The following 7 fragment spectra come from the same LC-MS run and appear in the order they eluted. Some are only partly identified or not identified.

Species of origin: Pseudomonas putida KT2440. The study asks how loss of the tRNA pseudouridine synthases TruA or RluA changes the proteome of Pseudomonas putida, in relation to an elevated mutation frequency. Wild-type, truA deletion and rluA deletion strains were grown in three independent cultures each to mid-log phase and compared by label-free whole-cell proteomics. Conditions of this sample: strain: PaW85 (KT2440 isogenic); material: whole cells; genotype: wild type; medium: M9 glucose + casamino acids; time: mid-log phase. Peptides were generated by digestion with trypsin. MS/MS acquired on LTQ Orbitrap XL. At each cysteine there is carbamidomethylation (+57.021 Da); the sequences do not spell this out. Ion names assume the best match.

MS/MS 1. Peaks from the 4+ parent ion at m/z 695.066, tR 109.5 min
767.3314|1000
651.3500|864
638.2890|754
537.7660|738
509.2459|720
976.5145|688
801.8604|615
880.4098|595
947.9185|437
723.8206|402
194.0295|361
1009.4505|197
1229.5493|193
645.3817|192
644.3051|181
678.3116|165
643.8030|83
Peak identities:
509.2459 → y4
537.7660 → b9++
638.2890 → y5
643.8030 → b11++
644.3051 → b11++ 13C
723.8206 → b12++
767.3314 → y6
801.8604 → b14++
880.4098 → y7
947.9185 → b16++
1009.4505 → y8
1229.5493 → y10
Peptide matches:
- HKLHICGNNPDCVGYEIEEGNYR as its M+3 isotope | 90%
Modifications: only the fixed ones
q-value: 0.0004

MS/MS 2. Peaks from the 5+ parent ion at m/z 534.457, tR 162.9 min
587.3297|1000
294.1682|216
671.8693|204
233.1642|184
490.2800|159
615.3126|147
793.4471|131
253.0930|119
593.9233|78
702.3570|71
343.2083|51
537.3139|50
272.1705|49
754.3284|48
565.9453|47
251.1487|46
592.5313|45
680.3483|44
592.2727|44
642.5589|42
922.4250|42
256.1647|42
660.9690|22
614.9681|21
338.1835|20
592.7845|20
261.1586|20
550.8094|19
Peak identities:
233.1642 → internal FL-CO
251.1487 → internal LH
253.0930 → internal DH
261.1586 → internal FL
272.1705 → y2
294.1682 → y5++
338.1835 → internal SLH
343.2083 → y3
490.2800 → y4
565.9453 → y14+++
587.3297 → y5
614.9681 → y15+++
702.3570 → y6
754.3284 → b7
Peptide matches:
- TSLHADEAFLDHYQLSHDPFAPR as its M+1 isotope | 90%
Modifications: none
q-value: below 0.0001

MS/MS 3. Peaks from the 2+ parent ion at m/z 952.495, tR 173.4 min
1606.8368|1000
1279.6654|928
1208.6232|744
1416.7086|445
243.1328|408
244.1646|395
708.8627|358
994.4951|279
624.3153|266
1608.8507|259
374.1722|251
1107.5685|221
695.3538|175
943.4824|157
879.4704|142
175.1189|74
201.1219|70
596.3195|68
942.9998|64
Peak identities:
175.1189 → y1
243.1328 → b2
374.1722 → b3
596.3195 → a5
624.3153 → b5
695.3538 → b6
708.8627 → y13++
879.4704 → y8
943.4824 → prec-NH3++
994.4951 → y9
1107.5685 → y10
1208.6232 → y11
1279.6654 → y12
1416.7086 → y13
Peptide matches:
- LEMLHATIDQLTAAGYR as its M+1 isotope | 99%
Modifications: none
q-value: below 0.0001

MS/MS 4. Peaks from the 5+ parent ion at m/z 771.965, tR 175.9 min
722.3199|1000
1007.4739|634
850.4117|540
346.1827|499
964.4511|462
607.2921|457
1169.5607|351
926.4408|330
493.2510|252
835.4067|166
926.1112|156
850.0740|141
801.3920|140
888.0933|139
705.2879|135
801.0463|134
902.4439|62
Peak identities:
346.1827 → y3
493.2510 → y4
607.2921 → y5
705.2879 → y6-NH3
722.3199 → y6
801.0463 → b22+++
835.4067 → y7
850.0740 → b23+++
850.4117 → b23+++ 13C
926.1112 → b25+++
926.4408 → b25+++ 13C
964.4511 → y8
1007.4739 → b27+++
1169.5607 → b11
Peptide matches:
- SRPQQASNNSVPKPPADRDPEEFLDDELDNFGNR as its M+1 isotope | 90%
Modifications: none
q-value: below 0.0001

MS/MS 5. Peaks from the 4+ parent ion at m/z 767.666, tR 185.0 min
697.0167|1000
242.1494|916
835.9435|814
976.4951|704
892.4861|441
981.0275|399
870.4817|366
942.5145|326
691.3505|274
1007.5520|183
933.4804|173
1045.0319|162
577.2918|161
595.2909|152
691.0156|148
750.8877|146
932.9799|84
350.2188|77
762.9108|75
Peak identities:
750.8877 → y14++
762.9108 → prec-H2O++++
835.9435 → y16++
870.4817 → y8
892.4861 → y17++
1007.5520 → y9
Peptide matches:
- Q[Deamidated]LGLTGKEQIDVLGLDGAHIHPGMSLPLR as its M+1 isotope | 20%
- QLGLTGKEQ[Deamidated]IDVLGLDGAHIHPGMSLPLR as its M+1 isotope | 20%
- QLGLTGKEQIDVLGLDGAHIHPGMSLPLR as its M+2 isotope | 10%

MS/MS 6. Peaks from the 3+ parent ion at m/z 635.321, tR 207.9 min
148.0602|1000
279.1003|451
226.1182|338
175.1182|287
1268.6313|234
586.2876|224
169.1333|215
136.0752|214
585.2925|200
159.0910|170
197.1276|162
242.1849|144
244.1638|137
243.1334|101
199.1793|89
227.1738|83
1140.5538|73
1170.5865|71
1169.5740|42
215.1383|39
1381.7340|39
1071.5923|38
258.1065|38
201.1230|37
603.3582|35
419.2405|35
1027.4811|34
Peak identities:
148.0602 → y1
159.0910 → immonium W
199.1793 → internal II-CO
215.1383 → internal IE-CO
226.1182 → internal PQ
227.1738 → internal II
242.1849 → b2
243.1334 → internal IE
258.1065 → internal QE
279.1003 → y2
585.2925 → b9++
1169.5740 → b9
1170.5865 → b9 13C
1268.6313 → b10
1381.7340 → b11
Peptide matches:
- KLPQMWQEQVIIEME as its M+2 isotope | 90%
Modifications: none
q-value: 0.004

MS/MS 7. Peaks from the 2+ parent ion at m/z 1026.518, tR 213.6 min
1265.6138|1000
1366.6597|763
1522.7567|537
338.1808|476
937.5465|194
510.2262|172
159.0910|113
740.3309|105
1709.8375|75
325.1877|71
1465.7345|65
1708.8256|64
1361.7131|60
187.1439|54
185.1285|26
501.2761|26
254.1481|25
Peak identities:
159.0910 → immonium W
185.1285 → b2
254.1481 → b3-H2O
325.1877 → b4-H2O
338.1808 → y2
510.2262 → y4
740.3309 → y6
1265.6138 → y11
1366.6597 → y12
1465.7345 → y13
1522.7567 → y14
1708.8256 → y15
1709.8375 → y15 13C
Peptide matches:
- IASAWGVTPSELVMVGDYR as its M+1 isotope | 99%
Modifications: none
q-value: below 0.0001